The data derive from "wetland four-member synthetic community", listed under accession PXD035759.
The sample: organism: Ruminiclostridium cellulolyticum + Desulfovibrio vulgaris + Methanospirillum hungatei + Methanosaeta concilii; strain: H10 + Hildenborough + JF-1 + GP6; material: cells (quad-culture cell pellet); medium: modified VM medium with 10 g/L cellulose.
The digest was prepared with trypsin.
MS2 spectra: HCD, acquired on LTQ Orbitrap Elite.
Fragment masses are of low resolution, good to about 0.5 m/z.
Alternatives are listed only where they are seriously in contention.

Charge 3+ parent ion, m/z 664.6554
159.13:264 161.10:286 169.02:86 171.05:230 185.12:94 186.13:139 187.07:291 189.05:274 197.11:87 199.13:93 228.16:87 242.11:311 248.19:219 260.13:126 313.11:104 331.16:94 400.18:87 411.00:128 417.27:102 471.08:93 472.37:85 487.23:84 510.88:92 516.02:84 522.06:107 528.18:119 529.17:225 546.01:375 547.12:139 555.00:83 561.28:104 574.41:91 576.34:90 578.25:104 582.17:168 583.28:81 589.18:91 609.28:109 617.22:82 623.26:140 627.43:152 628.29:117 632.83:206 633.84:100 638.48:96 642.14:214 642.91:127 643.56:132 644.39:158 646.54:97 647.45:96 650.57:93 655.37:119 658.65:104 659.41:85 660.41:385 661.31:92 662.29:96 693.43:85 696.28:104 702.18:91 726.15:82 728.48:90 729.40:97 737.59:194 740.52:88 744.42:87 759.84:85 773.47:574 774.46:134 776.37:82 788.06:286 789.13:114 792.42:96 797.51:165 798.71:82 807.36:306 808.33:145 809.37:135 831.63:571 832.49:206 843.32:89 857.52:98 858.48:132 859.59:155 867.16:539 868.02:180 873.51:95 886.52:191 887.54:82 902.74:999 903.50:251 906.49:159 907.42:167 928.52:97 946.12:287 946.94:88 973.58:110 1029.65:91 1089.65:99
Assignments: -
Proposed sequence: no confident match